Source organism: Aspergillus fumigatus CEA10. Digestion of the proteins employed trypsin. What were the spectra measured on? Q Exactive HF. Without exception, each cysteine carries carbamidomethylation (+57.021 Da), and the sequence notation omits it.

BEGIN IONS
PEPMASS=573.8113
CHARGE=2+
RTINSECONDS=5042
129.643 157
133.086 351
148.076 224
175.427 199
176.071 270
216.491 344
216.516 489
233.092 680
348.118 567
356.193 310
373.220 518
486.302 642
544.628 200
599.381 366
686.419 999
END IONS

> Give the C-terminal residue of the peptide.
R = arginine.

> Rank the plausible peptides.
- (fo)-FGDLSILPTR	90%

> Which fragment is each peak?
{"148.076": "a1", "176.071": "b1", "233.092": "b2", "348.118": "b3", "356.193": "y3-NH3", "373.220": "y3", "486.302": "y4", "599.381": "y5", "686.419": "y6"}

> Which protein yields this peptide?
Pyruvate carboxylase (KXV57_001557, A0A8H4IDC9), residues 1039 to 1048.

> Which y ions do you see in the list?
y3, y4, y5 and y6.

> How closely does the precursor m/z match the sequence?
The calculated value is m/z 573.8113, and the resulting error is 0.0 ppm.